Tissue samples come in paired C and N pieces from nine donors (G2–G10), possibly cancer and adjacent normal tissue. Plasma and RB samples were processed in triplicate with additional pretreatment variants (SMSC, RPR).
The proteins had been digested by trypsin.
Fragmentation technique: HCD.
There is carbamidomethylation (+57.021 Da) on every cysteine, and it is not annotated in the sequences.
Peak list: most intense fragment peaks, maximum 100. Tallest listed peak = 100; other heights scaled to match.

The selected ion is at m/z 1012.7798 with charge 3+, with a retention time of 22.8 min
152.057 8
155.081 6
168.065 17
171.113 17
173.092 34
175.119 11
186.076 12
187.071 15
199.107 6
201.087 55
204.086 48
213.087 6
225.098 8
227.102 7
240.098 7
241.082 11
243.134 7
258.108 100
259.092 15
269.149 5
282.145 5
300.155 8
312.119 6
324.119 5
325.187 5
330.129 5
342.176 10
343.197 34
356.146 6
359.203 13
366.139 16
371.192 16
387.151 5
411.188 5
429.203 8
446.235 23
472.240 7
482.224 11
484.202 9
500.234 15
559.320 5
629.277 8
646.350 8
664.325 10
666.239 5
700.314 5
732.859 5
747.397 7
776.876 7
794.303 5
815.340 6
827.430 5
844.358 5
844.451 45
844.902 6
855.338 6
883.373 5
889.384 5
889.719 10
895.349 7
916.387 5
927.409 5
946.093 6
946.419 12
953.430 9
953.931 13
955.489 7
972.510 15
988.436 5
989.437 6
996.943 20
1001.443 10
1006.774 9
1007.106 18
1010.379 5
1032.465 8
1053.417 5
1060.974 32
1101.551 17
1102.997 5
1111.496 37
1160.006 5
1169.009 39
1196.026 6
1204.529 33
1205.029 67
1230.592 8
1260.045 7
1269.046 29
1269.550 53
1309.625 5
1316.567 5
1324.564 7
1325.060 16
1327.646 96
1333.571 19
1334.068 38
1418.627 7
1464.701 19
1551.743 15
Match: AEGLEEADTGASGCHSHPEEQPTSISPSR (prob. 99%)
Elemental formula: C122H190N38O51S; Calculated mass: 3035.3163 Da; Precursor mass error: +0.4 ppm; Explained intensity: 83%; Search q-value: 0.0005; Stretches of unproven order: A1-E2, G13-C14, P27-S28
Fragment matches: 175.119 -> y1 +R; 359.203 -> y3 +PS; 446.235 -> y4 +S; 559.320 -> y5 +I; 646.350 -> y6 +S; 747.397 -> y7 +T; 844.451 -> y8 +P; 972.510 -> y9 +Q; 1101.551 -> y10 +E; 1230.592 -> y11 +E; 1327.646 -> y12 +P; 664.325 -> y12++; 1464.701 -> y13 +H; 732.859 -> y13++; 1551.743 -> y14 +S; 844.902 -> y15++ +H; 953.430 -> y17++ +GC; 996.943 -> y18++ +S; 1032.465 -> y19++ +A; 1060.974 -> y20++ +G; 1111.496 -> y21++ +T; 1169.009 -> y22++ +D; 1204.529 -> y23++ +A; 1269.046 -> y24++ +E; 1333.571 -> y25++ +E; 1418.627 -> y27++ +GL; 201.087 -> b2 +AE; 258.108 -> b3 +G; 371.192 -> b4 +L; 500.234 -> b5 +E; 629.277 -> b6 +E; 700.314 -> b7 +A; 815.340 -> b8 +D; 916.387 -> b9 +T; 855.338 -> b17++; 342.176 -> y3-NH3; 827.430 -> y8-NH3; 955.489 -> y9-NH3; 1309.625 -> y12-H2O; 988.436 -> y18-NH3++; 1160.006 -> y22-H2O++; 1196.026 -> y23-NH3++; 1260.045 -> y24-H2O++; 1324.564 -> y25-H2O++; 1325.060 -> y25-NH3++; 240.098 -> b3-H2O; 482.224 -> b5-H2O; 173.092 -> a2; 343.197 -> a4; 472.240 -> a5; 1006.774 -> parent-H2O+++; 1007.106 -> parent-NH3+++; 171.113 -> internal-GL; 187.071 -> internal-EG; 199.107 -> internal-PT; 225.098 -> internal-HS; 227.102 -> internal-PE; 241.082 -> internal-EE-H2O; 243.134 -> internal-LE; 259.092 -> internal-EE; 282.145 -> internal-EGL-H2O; 300.155 -> internal-EGL; 312.119 -> internal-EEA-H2O; 330.129 -> internal-EEA; 356.146 -> internal-PEE; 387.151 -> internal-EEQ; 484.202 -> internal-PEEQ; 953.931 -> y17++ isotope; 1205.029 -> y23++ isotope; 1269.550 -> y24++ isotope; 1334.068 -> y25++ isotope